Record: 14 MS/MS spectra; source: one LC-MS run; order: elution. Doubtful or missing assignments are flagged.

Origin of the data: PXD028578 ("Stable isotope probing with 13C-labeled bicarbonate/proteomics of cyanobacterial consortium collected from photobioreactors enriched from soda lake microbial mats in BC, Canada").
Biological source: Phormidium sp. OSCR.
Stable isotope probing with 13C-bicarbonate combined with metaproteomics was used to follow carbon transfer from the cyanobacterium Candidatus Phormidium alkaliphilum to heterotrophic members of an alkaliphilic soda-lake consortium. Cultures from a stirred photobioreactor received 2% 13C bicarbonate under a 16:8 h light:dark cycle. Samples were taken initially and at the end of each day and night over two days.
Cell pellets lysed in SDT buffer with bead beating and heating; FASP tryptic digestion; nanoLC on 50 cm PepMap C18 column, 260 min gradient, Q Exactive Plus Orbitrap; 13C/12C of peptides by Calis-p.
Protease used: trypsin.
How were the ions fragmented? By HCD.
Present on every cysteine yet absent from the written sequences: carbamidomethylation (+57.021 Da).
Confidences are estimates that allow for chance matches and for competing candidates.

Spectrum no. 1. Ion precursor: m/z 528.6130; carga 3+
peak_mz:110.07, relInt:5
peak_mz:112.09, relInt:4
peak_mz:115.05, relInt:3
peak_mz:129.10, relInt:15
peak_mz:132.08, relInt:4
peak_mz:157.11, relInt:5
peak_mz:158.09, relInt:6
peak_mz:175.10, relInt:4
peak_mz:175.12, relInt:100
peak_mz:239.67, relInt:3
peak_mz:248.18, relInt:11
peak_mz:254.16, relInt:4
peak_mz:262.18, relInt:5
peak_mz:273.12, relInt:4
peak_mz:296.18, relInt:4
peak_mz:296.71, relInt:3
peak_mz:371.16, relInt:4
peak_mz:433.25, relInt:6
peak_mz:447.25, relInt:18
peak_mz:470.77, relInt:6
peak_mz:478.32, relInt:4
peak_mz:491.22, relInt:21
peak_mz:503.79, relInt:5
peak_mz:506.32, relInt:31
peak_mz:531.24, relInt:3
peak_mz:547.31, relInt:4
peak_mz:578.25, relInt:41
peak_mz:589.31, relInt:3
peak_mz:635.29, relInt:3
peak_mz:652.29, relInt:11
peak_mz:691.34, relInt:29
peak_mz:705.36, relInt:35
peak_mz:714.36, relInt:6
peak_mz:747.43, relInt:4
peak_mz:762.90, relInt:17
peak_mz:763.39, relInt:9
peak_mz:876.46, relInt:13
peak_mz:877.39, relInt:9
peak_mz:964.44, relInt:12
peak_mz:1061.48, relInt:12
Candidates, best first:
1. RR(+14.02)PVPSGELSSNDR, weak, 55%
2. R(+14.02)RPVPSGELSSNDR, very weak, 15%
Observed mass: 1582.817 Da
Explained peaks under the best match: 112.09 R-NH3 immonium, 157.11 y1-H2O, 158.09 y1-NH3, 175.12 y1, 262.18 b4^2, 273.12 y2-NH3, 371.16 int PSGE, 447.25 b8^2, 491.22 y4, 503.79 b9^2, 506.32 b4-NH3, 531.24 y10^2, 547.31 b10^2, 578.25 y5, 691.34 y6, 705.36 b13^2, 714.36 y13^2, 747.43 b7-NH3, 876.46 b8-NH3, 877.39 y8, 964.44 y9, 1061.48 y10

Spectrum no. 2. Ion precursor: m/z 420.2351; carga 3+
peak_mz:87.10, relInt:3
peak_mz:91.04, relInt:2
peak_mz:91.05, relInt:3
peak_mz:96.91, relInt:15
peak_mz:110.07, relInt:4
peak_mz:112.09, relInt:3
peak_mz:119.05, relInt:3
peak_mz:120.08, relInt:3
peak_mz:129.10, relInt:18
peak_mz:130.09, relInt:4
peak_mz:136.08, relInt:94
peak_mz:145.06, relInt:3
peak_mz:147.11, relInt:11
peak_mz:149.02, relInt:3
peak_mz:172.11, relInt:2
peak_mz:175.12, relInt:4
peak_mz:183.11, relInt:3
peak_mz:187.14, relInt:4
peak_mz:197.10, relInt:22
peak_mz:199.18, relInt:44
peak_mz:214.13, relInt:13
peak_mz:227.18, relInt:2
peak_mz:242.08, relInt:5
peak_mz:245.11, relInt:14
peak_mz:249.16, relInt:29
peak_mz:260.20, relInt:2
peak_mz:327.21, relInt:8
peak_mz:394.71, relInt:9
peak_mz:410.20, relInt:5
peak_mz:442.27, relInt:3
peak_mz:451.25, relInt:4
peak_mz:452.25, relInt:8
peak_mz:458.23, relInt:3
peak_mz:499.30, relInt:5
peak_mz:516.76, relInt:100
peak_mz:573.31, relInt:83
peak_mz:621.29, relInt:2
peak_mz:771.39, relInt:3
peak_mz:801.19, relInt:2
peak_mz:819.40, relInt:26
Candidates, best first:
1. LLGRPTYGRPE, very strong, 99%
Precursor error: +0.4 ppm; Bonds covered: 5 of 10; Observed mass: 1257.683 Da; Cleavage: one end was not made by the enzyme
Explained peaks: 112.09 R-NH3 immonium, 136.08 Y immonium, 199.18 a2, 214.13 int GR, 227.18 b2, 245.11 y2, 327.21 int LGR, 410.20 y7^2, 458.23 y4, 516.76 y9^2, 573.31 y10^2, 819.40 y7

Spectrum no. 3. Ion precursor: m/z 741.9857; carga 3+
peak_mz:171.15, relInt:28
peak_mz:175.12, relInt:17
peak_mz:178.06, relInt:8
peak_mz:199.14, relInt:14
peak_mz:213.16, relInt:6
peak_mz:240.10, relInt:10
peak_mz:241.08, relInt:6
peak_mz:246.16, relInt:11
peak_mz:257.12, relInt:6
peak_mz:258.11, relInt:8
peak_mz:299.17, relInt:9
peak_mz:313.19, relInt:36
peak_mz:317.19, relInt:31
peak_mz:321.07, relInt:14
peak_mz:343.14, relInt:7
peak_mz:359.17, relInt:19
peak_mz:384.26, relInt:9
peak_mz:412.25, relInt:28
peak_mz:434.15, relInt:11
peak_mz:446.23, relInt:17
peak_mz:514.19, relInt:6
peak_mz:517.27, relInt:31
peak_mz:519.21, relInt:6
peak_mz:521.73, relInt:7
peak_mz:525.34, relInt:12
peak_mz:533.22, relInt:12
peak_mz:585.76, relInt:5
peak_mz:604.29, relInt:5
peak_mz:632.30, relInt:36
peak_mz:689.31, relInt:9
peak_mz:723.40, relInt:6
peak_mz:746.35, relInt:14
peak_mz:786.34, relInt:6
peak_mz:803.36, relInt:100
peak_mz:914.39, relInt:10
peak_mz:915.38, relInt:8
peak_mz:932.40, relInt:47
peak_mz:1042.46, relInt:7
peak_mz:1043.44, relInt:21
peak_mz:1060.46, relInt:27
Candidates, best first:
1. VVCCLGSDGSQQEGNDAEAAR picked at isotope +1, very strong, 99%
Bonds covered: 14 of 20; Observed mass: 2222.935 Da (M+1 peak)
Explained peaks: 171.15 a2, 175.12 y1, 199.14 b2, 240.10 int QE-H2O, 246.16 y2, 257.12 int QQ, 258.11 int QE, 317.19 y3, 321.07 int CC, 359.17 b3, 434.15 int CCL, 446.23 y4, 517.27 y5, 519.21 b4, 521.73 y10-H2O^2, 533.22 int VCCL, 585.76 y11-H2O^2, 604.29 a5, 632.30 b5, 689.31 b6, 746.35 y7, 786.34 y8-NH3, 803.36 y8, 914.39 y9-H2O, 915.38 y9-NH3, 932.40 y9, 1042.46 y10-H2O, 1043.44 y10-NH3, 1060.46 y10

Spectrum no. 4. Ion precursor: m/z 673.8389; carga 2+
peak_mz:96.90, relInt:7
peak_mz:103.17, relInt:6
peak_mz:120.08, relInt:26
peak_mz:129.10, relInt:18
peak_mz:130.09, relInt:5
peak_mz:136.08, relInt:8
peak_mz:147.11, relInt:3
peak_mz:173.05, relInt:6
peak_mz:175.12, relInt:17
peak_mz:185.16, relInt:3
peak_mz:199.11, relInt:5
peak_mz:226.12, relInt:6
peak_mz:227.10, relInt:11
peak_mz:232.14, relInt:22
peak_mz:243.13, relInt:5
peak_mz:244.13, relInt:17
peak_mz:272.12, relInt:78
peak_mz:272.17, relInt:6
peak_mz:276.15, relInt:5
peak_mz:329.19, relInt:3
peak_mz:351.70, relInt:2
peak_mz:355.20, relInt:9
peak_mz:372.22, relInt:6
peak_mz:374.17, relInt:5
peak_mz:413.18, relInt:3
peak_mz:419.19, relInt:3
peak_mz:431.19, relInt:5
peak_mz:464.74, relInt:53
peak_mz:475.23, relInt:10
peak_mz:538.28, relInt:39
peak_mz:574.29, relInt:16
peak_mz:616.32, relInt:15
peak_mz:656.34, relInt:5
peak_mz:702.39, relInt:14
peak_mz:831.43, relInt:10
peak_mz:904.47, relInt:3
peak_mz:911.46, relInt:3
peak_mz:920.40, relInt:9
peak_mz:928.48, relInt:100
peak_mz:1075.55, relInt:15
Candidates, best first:
1. DGVFPEKVNEGR, very strong, 99%
Precursor error: +0.5 ppm; Bonds covered: 10 of 11; Observed mass: 1345.663 Da
Explained peaks: 120.08 F immonium, 173.05 b2, 175.12 y1, 199.11 int PE-CO, 227.10 int PE, 232.14 y2, 244.13 a3, 272.12 b3, 351.70 y6^2, 355.20 int PEK, 374.17 int FPE, 419.19 b4, 464.74 y8^2, 475.23 y4, 538.28 y9^2, 574.29 y5, 616.32 y11^2, 702.39 y6, 831.43 y7, 911.46 y8-NH3, 928.48 y8, 1075.55 y9

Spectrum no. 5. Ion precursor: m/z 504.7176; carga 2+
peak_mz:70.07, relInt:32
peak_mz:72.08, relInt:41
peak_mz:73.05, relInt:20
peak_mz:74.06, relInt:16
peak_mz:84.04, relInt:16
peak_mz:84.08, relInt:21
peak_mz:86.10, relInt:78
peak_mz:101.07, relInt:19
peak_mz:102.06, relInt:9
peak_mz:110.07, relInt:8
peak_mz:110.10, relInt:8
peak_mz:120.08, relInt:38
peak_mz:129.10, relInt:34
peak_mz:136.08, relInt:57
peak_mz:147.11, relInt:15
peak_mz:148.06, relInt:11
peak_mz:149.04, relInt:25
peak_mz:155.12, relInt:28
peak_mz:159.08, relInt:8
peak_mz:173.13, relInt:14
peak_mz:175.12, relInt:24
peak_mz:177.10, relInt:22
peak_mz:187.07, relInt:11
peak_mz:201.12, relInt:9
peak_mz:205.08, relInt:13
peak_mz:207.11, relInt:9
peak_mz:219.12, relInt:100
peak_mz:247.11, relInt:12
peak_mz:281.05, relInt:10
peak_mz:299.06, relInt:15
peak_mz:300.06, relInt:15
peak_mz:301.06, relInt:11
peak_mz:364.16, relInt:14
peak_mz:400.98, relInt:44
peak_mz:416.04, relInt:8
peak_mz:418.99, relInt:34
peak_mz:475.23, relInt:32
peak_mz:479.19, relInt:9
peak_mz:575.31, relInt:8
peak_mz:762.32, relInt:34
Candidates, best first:
1. M(+15.99)VPWDGCK, moderate, 65%
Observed mass: 1007.421 Da
Explained peaks: 70.07 P immonium, 72.08 V immonium, 84.08 K-NH3 immonium, 129.10 y1-H2O, 147.11 y1, 219.12 a2, 247.11 b2, 364.16 y3, 479.19 y4, 762.32 y6

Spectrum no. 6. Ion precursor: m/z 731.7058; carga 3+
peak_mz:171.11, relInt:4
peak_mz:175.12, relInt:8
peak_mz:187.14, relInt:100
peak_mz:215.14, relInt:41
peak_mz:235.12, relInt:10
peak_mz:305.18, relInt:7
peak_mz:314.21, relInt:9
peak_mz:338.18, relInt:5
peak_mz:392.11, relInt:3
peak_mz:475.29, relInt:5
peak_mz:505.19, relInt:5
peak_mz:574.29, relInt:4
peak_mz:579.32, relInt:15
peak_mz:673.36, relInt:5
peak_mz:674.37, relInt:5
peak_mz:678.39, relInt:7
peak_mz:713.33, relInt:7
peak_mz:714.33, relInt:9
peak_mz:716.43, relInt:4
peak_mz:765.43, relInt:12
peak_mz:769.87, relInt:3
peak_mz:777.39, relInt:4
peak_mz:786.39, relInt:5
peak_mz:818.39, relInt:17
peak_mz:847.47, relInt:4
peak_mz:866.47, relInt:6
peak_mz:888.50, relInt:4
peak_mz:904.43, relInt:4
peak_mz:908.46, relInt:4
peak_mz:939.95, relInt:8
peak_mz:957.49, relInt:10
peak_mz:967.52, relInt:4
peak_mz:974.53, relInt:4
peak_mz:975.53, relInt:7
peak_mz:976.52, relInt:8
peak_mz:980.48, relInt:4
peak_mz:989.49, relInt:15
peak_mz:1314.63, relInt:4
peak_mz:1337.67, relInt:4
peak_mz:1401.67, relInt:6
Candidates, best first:
1. TIVATAPHSAEM(+15.99)TTSVGAIYR picked at isotope +1, very strong, 99%
Bonds covered: 14 of 20; Observed mass: 2192.096 Da (M+1 peak)
Explained peaks: 171.11 int VA, 175.12 y1, 187.14 a2, 215.14 b2, 235.12 int PH, 314.21 b3, 338.18 y2, 579.32 y5, 678.39 y6, 765.43 y7, 769.87 y14^2, 786.39 y15-CH4SO^2, 818.39 y15^2, 866.47 y8, 904.43 y17^2, 939.95 y18^2, 957.49 y19-CH4SO^2, 967.52 y9, 980.48 y19-H2O^2, 989.49 y19^2, 1314.63 y12, 1337.67 y13-CH4SO, 1401.67 y13

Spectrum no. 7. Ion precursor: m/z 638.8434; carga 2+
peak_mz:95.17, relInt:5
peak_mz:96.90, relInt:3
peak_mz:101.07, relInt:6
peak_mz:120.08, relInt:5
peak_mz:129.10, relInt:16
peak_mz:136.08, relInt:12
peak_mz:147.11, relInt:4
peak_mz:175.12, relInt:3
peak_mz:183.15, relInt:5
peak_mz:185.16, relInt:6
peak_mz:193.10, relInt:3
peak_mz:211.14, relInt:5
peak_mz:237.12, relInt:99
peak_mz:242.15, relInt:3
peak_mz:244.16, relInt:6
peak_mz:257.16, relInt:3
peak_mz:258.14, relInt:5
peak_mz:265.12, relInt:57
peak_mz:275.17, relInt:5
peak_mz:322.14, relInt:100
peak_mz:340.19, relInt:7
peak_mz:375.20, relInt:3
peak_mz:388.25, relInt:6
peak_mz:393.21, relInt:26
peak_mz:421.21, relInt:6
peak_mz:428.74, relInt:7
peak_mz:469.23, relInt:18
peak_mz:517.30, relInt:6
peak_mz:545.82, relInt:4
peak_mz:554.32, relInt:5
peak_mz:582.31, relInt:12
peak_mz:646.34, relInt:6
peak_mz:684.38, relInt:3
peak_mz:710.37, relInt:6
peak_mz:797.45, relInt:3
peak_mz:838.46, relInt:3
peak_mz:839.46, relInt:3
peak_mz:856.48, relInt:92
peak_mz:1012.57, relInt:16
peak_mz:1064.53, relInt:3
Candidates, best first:
1. TYGVPLEEIQK, moderate, 80%
2. TYGVPIEEIQK, very weak, 15%
Observed mass: 1275.672 Da
Explained peaks under the best match: 101.07 Q immonium, 129.10 y1-H2O, 136.08 Y immonium, 147.11 y1, 183.15 int PL-CO, 211.14 int PL, 237.12 a2, 242.15 int IQ, 257.16 y2-H2O, 258.14 y2-NH3, 265.12 b2, 275.17 y2, 322.14 b3, 340.19 int PLE, 388.25 y3, 393.21 a4, 421.21 b4, 428.74 y7^2, 469.23 int PLEE, 517.30 y4, 582.31 int PLEEI, 646.34 y5, 710.37 int PLEEIQ, 838.46 y7-H2O, 839.46 y7-NH3, 856.48 y7, 1012.57 y9

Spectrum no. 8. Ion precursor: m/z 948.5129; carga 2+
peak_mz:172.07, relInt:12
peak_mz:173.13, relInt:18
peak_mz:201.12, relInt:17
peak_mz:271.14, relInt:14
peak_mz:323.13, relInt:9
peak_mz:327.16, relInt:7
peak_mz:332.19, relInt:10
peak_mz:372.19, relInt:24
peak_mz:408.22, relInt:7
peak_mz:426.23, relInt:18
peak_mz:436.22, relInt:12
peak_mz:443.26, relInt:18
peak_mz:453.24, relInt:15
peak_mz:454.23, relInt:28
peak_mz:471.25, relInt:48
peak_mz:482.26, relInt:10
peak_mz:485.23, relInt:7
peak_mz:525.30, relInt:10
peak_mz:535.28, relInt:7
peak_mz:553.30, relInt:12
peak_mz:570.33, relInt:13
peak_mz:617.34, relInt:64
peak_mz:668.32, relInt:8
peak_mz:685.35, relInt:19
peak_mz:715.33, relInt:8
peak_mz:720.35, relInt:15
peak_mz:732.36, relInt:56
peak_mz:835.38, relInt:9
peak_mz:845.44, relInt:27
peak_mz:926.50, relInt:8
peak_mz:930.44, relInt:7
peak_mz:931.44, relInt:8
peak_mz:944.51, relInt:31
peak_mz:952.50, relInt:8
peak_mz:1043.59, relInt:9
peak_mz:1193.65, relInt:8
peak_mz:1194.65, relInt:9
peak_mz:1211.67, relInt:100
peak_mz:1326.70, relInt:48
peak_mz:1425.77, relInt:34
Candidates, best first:
1. SLGNVVDPAVVINGGNNQK picked at isotope +1, moderate, 65%
2. SLGNVVDPAVVIN(+0.98)GGNNQK, very weak, 5%
Observed mass: 1895.011 Da (M+1 peak)
Explained peaks under the best match: 173.13 a2, 201.12 b2, 271.14 int GNV, 372.19 b4, 443.26 a5, 453.24 b5-H2O, 454.23 b5-NH3, 471.25 b5, 553.30 b6-NH3, 570.33 b6, 668.32 b7-NH3, 685.35 b7, 952.50 b10

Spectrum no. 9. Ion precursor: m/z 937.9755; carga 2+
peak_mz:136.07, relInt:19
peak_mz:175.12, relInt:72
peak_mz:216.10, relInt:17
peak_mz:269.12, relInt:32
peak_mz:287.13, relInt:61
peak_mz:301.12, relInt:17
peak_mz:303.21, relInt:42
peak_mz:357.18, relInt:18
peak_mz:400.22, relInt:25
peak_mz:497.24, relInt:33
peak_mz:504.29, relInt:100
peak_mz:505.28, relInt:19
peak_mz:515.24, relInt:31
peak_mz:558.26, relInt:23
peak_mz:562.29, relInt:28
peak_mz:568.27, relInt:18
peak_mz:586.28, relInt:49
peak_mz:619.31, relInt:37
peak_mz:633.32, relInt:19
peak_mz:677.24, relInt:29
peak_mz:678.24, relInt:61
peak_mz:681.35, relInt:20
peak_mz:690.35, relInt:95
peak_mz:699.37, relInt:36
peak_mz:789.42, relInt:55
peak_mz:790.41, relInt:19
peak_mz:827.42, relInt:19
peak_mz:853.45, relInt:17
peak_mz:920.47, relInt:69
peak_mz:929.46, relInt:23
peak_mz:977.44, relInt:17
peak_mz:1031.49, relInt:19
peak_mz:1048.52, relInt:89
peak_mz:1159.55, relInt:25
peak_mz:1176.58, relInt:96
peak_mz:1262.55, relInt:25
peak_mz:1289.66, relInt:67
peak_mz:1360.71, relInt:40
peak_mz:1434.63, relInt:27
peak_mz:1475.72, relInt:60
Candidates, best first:
1. ASQLDALQQMVADSNKR, very strong, 99%
Precursor error: +2.6 ppm; Bonds covered: 13 of 16; Observed mass: 1873.936 Da; Cleavage: one end was not made by the enzyme
Explained peaks: 175.12 y1, 216.10 int SQ, 269.12 b3-H2O, 287.13 b3, 303.21 y2, 357.18 int QLD, 400.22 b4, 497.24 b5-H2O, 504.29 y4, 515.24 b5, 568.27 b6-H2O, 586.28 b6, 619.31 y5, 681.35 b7-H2O, 690.35 y6, 699.37 b7, 789.42 y7, 827.42 b8, 920.47 y8, 929.46 precursor-NH3^2, 1031.49 y9-NH3, 1048.52 y9, 1159.55 y10-NH3, 1176.58 y10, 1289.66 y11, 1475.72 y13

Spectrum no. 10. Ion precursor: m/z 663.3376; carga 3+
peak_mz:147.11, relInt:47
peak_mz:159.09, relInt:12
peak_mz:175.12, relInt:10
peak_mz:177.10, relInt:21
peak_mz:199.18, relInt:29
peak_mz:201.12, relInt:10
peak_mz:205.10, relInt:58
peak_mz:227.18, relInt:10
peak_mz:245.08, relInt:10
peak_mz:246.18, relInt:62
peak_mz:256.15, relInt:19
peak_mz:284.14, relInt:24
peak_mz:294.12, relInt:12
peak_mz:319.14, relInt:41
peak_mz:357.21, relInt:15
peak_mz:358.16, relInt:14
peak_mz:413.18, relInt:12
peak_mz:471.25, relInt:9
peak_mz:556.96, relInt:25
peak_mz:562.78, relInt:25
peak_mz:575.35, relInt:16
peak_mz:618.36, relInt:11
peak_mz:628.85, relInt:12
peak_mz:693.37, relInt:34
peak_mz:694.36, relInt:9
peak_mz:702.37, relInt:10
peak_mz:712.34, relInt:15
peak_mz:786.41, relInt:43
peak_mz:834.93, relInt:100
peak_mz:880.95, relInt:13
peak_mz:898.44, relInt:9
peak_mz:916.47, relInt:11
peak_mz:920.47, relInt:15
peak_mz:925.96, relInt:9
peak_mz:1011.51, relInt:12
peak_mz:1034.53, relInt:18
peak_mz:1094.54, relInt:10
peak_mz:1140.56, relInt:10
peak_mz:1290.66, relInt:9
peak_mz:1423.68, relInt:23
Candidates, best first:
1. FGNPWEIARPEDTVEVK picked at isotope +1, very strong, 99%
Bonds covered: 10 of 16; Observed mass: 1986.991 Da (M+1 peak)
Explained peaks: 147.11 y1, 159.09 W immonium, 177.10 a2, 201.12 int TV, 205.10 b2, 245.08 int ED, 246.18 y2, 256.15 int PW-CO, 284.14 int PW, 319.14 b3, 357.21 y3-H2O, 413.18 int PWE, 556.96 y14^3, 575.35 y5, 628.85 y11^2, 693.37 y12^2, 786.41 y13^2, 834.93 y14^2, 916.47 y8, 920.47 y16^2

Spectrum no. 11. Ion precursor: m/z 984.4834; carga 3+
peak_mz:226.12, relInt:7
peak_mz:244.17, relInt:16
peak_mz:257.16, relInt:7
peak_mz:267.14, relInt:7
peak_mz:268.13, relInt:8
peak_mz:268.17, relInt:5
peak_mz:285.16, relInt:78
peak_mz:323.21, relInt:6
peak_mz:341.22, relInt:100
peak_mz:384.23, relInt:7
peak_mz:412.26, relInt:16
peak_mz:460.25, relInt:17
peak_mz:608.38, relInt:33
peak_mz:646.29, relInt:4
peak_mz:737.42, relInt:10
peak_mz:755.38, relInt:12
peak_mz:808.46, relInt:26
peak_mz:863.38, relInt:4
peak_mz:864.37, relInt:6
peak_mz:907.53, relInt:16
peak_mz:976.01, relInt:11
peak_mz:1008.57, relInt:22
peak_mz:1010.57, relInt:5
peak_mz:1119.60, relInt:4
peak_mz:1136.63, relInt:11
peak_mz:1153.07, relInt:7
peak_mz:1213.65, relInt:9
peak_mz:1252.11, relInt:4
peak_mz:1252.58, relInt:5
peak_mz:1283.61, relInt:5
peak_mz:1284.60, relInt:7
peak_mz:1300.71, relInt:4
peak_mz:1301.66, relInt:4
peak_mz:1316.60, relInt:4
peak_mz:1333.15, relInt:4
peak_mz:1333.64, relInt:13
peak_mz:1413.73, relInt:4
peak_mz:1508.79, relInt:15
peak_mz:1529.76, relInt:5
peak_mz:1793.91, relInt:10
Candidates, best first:
1. NAVVDM(+15.99)GFDTSKLDN(+0.98)YQTVAEPVVPPK, weak, 40%
2. NAVVDM(+15.99)GFDTSKLDNYQ(+0.98)TVAEPVVPPK, very weak, 10%
3. NAVVDM(+15.99)GFDTSKLDNYQTVAEPVVPPK picked at isotope +1, very weak, 10%
Observed mass: 2950.428 Da
Explained peaks under the best match: 244.17 y2, 257.16 a3, 267.14 b3-H2O, 268.13 b3-NH3, 285.16 b3, 323.21 y3-H2O, 341.22 y3, 384.23 b4, 646.29 b6, 1284.60 y23^2

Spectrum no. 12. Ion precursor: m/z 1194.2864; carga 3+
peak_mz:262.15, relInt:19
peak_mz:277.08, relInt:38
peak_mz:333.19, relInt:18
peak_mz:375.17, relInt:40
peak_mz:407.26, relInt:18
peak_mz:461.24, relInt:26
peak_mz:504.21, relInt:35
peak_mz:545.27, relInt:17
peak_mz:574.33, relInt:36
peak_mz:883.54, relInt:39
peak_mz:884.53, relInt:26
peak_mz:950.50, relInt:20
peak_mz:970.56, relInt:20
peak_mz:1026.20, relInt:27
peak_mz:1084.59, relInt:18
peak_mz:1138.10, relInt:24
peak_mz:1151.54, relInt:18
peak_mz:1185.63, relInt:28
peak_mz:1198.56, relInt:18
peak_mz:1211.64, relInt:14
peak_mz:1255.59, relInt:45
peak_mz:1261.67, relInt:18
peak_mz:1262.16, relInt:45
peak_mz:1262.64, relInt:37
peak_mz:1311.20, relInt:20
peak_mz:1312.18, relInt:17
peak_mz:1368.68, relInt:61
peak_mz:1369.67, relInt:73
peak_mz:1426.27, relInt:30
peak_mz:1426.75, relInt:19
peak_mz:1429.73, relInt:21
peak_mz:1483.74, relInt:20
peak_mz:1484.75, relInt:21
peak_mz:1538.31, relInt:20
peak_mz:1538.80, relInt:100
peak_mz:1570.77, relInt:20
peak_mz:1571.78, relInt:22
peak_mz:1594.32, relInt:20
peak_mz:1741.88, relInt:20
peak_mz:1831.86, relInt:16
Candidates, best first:
1. VQM(+15.99)EPQTQVTFGDVAGIEQAKLELTEVVDFLK picked at isotope +2, weak, 50%
2. VQM(+15.99)EPQTQVTFGDVAGIEQ(+0.98)AKLELTEVVDFLK picked at isotope +1, very weak, 5%
Observed mass: 3579.837 Da (M+2 peak)
Explained peaks under the best match: 375.17 b3, 407.26 y3, 504.21 b4, 1261.67 y23^2, 1262.16 y23^2 M+1, 1311.20 y24^2, 1538.31 y28^2, 1538.80 y28^2 M+1, 1594.32 y29-NH3^2

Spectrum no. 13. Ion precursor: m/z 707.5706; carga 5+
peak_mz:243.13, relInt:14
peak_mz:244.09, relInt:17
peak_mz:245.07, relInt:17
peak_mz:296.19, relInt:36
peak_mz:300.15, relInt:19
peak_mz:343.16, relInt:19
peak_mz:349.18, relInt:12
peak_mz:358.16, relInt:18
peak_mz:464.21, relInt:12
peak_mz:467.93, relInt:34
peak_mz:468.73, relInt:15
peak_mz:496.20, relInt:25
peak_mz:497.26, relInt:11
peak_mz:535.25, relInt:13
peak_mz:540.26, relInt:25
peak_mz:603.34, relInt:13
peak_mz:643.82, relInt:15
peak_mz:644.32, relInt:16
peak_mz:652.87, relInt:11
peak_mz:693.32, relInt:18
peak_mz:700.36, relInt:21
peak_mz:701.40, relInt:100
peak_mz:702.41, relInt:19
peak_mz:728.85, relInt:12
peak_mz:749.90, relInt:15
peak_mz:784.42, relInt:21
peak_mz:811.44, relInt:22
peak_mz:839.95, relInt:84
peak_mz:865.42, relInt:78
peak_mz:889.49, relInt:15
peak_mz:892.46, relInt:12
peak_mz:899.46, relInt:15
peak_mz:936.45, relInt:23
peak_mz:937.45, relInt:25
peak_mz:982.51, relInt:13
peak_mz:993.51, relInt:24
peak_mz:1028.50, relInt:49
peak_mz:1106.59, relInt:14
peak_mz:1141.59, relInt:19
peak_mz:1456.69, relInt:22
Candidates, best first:
1. GTVIHYLDELEDAIADVGGYPVVIKPLDGNHGR picked at isotope +1, very strong, 99%
Bonds covered: 16 of 32; Observed mass: 3532.817 Da (M+1 peak)
Explained peaks: 243.13 int EL, 245.07 int DE, 296.19 int PVV, 300.15 int DAI, 343.16 int ADVG, 358.16 int LDE, 467.93 y13^3, 497.26 y9^2, 540.26 y5, 603.34 y11^2, 652.87 y12^2, 693.32 b12^2, 701.40 y13^2, 728.85 b13^2, 811.44 y15^2, 839.95 y16^2, 865.42 y8, 889.49 y17^2, 899.46 b8, 982.51 y19^2, 993.51 y9, 1028.50 b9, 1106.59 y10, 1141.59 b10, 1456.69 b13

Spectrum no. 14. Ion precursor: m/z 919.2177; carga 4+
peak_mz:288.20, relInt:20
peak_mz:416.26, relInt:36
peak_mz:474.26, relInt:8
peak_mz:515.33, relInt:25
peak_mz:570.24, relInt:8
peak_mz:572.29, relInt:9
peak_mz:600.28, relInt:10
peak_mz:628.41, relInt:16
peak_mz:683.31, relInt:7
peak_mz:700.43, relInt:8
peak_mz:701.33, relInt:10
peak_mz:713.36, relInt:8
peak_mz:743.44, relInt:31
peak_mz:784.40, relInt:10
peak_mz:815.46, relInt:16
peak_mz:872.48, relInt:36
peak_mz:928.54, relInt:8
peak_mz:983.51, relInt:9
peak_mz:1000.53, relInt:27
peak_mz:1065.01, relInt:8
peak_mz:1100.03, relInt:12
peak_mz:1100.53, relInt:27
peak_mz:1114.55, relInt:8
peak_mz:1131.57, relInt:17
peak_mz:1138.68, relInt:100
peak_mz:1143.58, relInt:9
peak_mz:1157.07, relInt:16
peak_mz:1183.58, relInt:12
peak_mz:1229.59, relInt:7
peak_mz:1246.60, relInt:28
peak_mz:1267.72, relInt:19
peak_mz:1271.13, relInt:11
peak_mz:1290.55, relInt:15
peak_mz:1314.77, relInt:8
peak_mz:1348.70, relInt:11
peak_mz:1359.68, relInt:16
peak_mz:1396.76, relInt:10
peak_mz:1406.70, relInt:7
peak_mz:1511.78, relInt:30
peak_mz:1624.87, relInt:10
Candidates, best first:
1. ANVNDM(+15.99)VSKAEDPEKILEQAIIDMQEDLVQLR picked at isotope +3, moderate, 70%
2. ANVNDM(+15.99)VSKAEDPEKILEQ(+0.98)AIIDMQEDLVQLR picked at isotope +2, very weak, 5%
3. AN(+0.98)VNDM(+15.99)VSKAEDPEKILEQAIIDMQEDLVQLR picked at isotope +2, very weak, 5%
4. ANVN(+0.98)DM(+15.99)VSKAEDPEKILEQAIIDMQEDLVQLR picked at isotope +2, very weak, 5%
Observed mass: 3672.842 Da (M+3 peak)
Explained peaks under the best match: 288.20 y2, 416.26 y3, 515.33 y4, 628.41 y5, 743.44 y6, 872.48 y7, 983.51 y8-NH3, 1000.53 y8, 1100.03 b20^2, 1100.53 b20^2 M+1, 1114.55 y9-NH3, 1131.57 y9, 1229.59 y10-NH3, 1246.60 y10, 1290.55 b12, 1348.70 y23^2, 1359.68 y11